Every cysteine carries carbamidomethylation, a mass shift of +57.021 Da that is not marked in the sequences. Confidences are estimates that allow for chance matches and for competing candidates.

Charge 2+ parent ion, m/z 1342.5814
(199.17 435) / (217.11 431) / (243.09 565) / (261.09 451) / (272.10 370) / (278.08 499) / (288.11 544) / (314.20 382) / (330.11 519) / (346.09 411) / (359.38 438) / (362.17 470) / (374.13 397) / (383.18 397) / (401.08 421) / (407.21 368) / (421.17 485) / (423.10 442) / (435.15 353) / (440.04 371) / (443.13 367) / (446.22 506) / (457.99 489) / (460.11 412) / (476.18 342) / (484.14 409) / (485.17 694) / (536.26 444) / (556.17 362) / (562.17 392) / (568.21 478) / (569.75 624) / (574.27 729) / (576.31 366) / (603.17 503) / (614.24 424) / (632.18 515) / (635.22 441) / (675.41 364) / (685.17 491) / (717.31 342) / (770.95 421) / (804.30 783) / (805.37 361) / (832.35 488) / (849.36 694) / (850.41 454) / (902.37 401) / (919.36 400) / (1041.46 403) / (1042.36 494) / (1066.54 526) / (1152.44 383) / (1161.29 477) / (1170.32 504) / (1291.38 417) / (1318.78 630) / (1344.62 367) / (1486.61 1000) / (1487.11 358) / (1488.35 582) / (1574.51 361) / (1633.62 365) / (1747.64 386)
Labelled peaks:
m/z 446.22: y(4)
m/z 574.27: y(5)
m/z 675.41: y(6)
m/z 804.30: y(7)
m/z 919.36: y(8)
m/z 1066.54: y(9)
m/z 1486.61: y(12)
m/z 1633.62: y(13)
m/z 1747.64: y(14)
m/z 261.09: b(2)
m/z 243.09: b(2)-H2O
m/z 401.08: b(4)-H2O
m/z 805.37: y(7) M+1
Match: EMASELEFNFPYCFDETQEVAK
Probability: 90%
PTMs: only the fixed ones | Theoretical neutral mass: 2683.1458 Da | Bonds covered: 10 of 21 | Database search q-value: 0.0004 | Source protein: Redoxin (Tery_3842, Q10XZ0) | Residues: 94-115 | Organism: Trichodesmium erythraeum | Precursor neutral mass: 2683.148 Da | Stretches of unproven order: E1-M2, A3-F8, P11-C13, E19-K22

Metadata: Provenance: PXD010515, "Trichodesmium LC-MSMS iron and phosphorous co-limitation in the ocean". In terms of species, the sample is from Trichodesmium erythraeum IMS101. Sample conditions: strain: IMS101. Proteolytic enzyme: trypsin. Instrument = Orbitrap Fusion. Fragment masses are of low resolution, good to about 0.5 m/z.